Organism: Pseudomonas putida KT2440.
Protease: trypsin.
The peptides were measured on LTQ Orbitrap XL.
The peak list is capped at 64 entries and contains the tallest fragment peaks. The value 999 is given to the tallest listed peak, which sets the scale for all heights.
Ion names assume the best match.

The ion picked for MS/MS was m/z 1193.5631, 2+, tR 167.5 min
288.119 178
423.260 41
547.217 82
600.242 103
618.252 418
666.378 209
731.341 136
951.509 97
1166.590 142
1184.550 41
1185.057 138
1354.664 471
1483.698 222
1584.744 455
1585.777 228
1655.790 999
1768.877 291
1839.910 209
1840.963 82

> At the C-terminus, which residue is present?
K (lysine).

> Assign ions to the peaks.
288.119 -> b3 | 423.260 -> y3 | 547.217 -> b5 | 600.242 -> b6-H2O | 618.252 -> b6 | 666.378 -> y5 | 731.341 -> b7 | 951.509 -> y8 | 1166.590 -> y10 | 1184.550 -> prec-H2O^2 | 1185.057 -> prec-NH3^2 | 1354.664 -> y12 | 1483.698 -> y13 | 1584.744 -> y14 | 1655.790 -> y15 | 1768.877 -> y16 | 1839.910 -> y17

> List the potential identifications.
TADMQAIATEGMSQGLDKDYLK
Assignment confidence: highly likely, 85%
Could also be: TADMQAIATEGMSQGLDKDYIK, less likely, 10%

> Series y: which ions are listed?
y3, y5, y8, y10, y12, y13, y14, y15, y16 and y17.